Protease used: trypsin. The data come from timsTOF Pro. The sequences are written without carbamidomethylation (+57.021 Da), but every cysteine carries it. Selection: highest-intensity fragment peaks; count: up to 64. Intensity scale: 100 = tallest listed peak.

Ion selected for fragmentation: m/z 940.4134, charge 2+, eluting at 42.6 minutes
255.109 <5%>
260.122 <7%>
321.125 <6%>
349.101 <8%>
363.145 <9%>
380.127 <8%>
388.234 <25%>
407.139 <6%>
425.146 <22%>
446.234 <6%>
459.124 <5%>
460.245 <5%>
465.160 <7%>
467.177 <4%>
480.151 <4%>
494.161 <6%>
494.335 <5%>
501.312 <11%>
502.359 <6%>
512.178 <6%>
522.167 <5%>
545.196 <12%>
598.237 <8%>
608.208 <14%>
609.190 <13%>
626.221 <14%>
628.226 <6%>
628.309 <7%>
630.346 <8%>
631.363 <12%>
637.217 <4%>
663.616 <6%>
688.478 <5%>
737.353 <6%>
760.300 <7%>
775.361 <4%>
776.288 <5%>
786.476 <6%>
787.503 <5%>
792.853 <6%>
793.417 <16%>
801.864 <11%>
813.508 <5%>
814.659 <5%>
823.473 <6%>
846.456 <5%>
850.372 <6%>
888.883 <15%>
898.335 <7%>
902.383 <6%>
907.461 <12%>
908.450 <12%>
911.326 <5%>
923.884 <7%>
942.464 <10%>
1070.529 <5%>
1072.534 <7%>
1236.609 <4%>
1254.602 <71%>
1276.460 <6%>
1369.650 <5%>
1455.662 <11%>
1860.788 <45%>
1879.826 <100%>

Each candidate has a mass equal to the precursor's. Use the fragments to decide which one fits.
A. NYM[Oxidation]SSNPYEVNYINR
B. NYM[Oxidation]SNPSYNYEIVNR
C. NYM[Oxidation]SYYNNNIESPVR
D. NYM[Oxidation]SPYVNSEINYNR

Answer: B, NYM[Oxidation]SNPSYNYEIVNR. The matched b and y ions number 6 for A, 12 for B, 4 for C and 4 for D.

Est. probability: 99%
Fragment annotation:
parent: 1879.826
y10: 1254.602
y3: 388.234
b3: 425.146
y6: 793.417
b5: 626.221
b5-H2O: 608.208
b5-NH3: 609.190
y7: 907.461
y13^2: 801.864
y4: 501.312
y12: 1455.662
y5: 630.346
b3-H2O: 407.139
y13-H2O^2: 792.853
b4: 512.178
b4-H2O: 494.161
y8: 1070.529
y10-H2O: 1236.609